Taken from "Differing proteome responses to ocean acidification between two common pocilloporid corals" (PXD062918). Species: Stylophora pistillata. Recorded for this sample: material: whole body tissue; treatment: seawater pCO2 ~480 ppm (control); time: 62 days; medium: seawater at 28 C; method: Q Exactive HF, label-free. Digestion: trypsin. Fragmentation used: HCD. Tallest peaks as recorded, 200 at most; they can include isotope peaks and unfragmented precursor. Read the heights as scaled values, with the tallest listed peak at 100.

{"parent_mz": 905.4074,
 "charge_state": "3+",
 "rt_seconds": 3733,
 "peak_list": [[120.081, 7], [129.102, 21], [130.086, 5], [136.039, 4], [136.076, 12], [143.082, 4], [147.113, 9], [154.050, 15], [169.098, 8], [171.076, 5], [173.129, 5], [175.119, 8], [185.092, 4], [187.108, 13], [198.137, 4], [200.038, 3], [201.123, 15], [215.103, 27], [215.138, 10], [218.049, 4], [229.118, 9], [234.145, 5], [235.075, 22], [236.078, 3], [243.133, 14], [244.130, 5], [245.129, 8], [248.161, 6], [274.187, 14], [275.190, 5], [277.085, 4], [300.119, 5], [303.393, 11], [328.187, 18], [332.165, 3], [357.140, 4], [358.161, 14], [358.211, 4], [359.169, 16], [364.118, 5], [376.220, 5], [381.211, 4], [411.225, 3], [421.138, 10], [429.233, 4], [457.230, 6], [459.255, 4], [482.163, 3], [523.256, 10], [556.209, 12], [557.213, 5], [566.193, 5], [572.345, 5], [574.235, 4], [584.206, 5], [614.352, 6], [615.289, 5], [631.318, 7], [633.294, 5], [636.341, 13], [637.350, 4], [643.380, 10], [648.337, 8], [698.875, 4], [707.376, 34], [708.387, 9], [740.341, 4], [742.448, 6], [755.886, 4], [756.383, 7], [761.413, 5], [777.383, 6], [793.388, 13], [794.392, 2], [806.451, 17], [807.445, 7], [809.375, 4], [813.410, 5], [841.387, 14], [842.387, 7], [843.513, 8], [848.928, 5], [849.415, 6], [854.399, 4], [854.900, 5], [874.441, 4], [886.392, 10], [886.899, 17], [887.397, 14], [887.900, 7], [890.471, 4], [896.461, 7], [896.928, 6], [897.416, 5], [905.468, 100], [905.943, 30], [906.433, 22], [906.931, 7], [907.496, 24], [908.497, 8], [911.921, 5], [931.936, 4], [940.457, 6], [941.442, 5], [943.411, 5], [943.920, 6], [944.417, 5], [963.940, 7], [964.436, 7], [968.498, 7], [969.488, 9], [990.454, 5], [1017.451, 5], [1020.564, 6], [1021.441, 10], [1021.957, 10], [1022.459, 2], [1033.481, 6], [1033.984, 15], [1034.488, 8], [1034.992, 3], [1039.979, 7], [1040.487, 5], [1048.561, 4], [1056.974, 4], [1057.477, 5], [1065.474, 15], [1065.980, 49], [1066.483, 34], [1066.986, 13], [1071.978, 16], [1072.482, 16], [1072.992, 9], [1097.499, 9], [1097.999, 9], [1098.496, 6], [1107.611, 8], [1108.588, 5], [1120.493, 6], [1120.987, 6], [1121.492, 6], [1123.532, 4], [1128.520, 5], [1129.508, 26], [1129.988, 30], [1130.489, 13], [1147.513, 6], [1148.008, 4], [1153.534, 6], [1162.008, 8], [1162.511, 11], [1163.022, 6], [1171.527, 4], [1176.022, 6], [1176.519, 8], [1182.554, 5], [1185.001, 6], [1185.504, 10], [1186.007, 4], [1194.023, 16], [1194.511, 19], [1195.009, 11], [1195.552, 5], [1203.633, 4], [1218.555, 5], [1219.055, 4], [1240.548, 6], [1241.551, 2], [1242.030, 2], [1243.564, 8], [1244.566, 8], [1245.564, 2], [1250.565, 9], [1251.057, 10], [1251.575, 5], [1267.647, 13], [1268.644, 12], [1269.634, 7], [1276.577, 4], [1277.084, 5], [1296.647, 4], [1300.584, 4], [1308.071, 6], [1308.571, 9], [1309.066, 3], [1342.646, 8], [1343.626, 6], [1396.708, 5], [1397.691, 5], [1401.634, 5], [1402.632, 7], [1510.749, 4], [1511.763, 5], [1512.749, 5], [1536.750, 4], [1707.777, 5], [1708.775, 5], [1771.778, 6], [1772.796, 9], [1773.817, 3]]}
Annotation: y1-H2O 129.102; y1-NH3 130.086; y1 147.113; a2 187.108; b2 215.103; y2 248.161; b3 328.187; int. ALM[Oxidation] 332.165; int. DLE 358.161; y3-H2O 358.211; y3 376.220; a4 429.233; b4 457.230; y4-CH4SO 459.255; y4 523.256; y5-CH4SO 572.345; y5 636.341; y5 iso1 637.350; y6-CH4SO 643.380; y6 707.376; y7-CH4SO 742.448; y13++ 755.886; y7 806.451; y14++ 813.410; y15++ 848.928; y8-NH3 890.471; y16-H2O++ 897.416; y8 907.496; y8 iso1 908.497; y17++ 963.940; y17++ iso1 964.436; y9 1020.564; y18++ 1021.441; y19-CH4SO++ 1039.979; y19-CH4SO++ iso1 1040.487; y19++ 1071.978; y19++ iso1 1072.482; y19++ iso2 1072.992; y20-CH4SO++ 1097.499; y20-CH4SO++ iso1 1097.999; y20-CH4SO++ iso2 1098.496; y10 1107.611; y20-H2O++ 1120.493; y20-H2O++ iso1 1120.987; y20-H2O++ iso2 1121.492; y20++ 1129.508; y21-H2O++ 1185.001; y21-NH3++ 1185.504; y21-NH3++ iso1 1186.007; y21++ 1194.023; y22-CH4SO++ 1218.555; y22-CH4SO++ iso1 1219.055; y22-NH3++ 1242.030; y22++ 1250.565; y22++ iso1 1251.057; y11 1267.647; y11 iso1 1268.644; y23++ 1308.071; y23++ iso1 1308.571; y23++ iso2 1309.066; y13 1510.749; y13 iso1 1511.763
Peptide: VDLEDTDDDADDKC[Carbamidomethyl]SLTVALM[Oxidation]QTK
Estimated confidence: 99%
Modifications: carbamidomethylation on C14 and oxidation on M21
Molecular formula: C109H180N28O48S2
Error: +2.1 ppm
Matched intensity: 33%
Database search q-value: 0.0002
Species: Stylophora pistillata
Residues whose order the peaks leave open: D12-K13